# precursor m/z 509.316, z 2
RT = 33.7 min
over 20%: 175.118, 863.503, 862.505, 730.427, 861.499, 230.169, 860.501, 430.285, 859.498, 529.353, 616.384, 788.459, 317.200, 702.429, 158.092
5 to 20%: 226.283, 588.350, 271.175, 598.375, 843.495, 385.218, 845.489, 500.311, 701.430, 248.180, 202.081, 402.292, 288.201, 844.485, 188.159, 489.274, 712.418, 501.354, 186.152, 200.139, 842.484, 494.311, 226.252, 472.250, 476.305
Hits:
  (+229.16)-SLVSNLR | confident, 99%
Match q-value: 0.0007
Protein: Interferon-induced 35 kDa protein (IFI35, P80217)
Order not shown by the fragments: none
Fragment assignments: 175.118 = y1; 730.427 = b5; 230.169 = whole tag; 430.285 = b2; 529.353 = b3; 616.384 = b4; 317.200 = b1; 702.429 = a5; 158.092 = y1-NH3; 588.350 = y5; 271.175 = y2-NH3; 598.375 = b4-H2O; 385.218 = y3-NH3; 500.311 = precursor-H2O 2+; 701.430 = y6; 202.081 = int(SN); 402.292 = a2; 288.201 = y2; 489.274 = y4; 712.418 = b5-H2O; 501.354 = a3; 472.250 = y4-NH3

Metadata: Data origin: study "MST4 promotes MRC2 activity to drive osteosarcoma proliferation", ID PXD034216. Organism(s): Homo sapiens. Conditions of this sample: strain: SaOS-2; material: osteosarcoma cells; tmt mix: MST4 overexpression and empty vector control, three replicates each. Digestion was done with trypsin. MS instrument: Orbitrap Fusion | fragmentation: HCD.